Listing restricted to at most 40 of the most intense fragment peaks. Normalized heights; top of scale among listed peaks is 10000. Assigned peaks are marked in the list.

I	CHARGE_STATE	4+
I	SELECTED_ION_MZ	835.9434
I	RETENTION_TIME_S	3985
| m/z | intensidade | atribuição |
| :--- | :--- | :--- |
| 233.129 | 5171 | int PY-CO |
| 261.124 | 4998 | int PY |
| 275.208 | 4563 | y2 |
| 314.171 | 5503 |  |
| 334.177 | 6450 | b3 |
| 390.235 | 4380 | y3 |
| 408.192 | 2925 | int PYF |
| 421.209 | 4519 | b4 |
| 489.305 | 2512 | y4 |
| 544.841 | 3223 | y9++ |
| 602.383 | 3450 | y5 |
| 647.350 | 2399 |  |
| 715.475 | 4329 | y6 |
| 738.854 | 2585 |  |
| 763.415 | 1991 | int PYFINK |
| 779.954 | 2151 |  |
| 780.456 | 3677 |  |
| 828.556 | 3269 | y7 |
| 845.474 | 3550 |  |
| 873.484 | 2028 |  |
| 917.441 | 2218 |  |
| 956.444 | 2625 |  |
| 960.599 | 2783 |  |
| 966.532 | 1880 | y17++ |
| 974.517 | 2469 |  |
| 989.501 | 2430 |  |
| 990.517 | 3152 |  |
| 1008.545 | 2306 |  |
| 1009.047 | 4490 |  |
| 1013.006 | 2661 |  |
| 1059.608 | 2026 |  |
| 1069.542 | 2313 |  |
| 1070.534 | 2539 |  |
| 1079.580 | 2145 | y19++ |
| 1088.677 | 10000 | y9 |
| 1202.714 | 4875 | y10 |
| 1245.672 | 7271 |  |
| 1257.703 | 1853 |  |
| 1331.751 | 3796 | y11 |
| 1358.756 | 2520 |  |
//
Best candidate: GYLSPYFINKPEN(+0.98)GSVELENPYILLVDKK
Estimated confidence: 75%
Other candidates: GYLSPYFINKPENGSVELENPYILLVDKK via the M+1 peak [10%]
Neutral mass: 3339.744 Da

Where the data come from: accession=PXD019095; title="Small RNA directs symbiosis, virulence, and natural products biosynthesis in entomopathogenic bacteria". This one is from Photorhabdus laumondii. Digestion protease: trypsin. Run on Q Exactive.